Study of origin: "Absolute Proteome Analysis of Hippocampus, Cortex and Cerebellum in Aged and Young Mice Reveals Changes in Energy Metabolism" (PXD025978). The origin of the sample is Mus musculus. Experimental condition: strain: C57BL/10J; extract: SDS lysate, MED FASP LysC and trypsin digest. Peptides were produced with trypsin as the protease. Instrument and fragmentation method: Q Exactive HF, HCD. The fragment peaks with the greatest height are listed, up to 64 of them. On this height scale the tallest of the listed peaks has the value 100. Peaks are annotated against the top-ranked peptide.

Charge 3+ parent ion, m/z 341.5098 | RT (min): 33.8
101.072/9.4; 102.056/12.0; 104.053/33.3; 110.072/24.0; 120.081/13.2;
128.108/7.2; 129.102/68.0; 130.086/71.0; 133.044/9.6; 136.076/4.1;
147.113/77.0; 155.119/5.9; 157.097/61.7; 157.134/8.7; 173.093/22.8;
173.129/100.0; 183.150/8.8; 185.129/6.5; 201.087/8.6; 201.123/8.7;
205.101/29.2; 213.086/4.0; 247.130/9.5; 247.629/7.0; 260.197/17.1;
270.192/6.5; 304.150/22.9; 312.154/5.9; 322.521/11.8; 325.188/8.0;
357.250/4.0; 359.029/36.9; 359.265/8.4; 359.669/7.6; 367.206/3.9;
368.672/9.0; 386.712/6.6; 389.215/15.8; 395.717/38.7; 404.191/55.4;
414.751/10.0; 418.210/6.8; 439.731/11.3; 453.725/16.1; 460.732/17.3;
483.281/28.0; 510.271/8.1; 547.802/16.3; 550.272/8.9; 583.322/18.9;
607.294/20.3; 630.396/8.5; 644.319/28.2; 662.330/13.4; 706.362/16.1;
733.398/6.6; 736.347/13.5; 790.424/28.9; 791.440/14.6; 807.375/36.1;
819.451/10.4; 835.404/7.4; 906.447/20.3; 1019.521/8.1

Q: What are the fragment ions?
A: 147.113 [y(1)], 630.396 [y(5)], 733.398 [y(6)], 367.206 [y(6)(2+)], 790.424 [y(7)], 395.717 [y(7)(2+)], 129.102 [y(1)-H2O], 130.086 [y(1)-NH3], 386.712 [y(7)-H2O(2+)], 205.101 [a(2)], 104.053 [immonium M]

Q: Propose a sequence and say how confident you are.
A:
1) TMGCIRVDK	secure, 99%

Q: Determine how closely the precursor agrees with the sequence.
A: The theoretical m/z is 341.5089, which gives an error of +2.6 ppm.

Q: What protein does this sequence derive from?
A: AP-1 complex subunit beta-1 (Ap1b1, O35643), residues 109 to 117 (shared; other genes: 1).

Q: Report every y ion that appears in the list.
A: y1, y5, y6 and y7.

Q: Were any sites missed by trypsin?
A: Number missed: 1, directly after R6.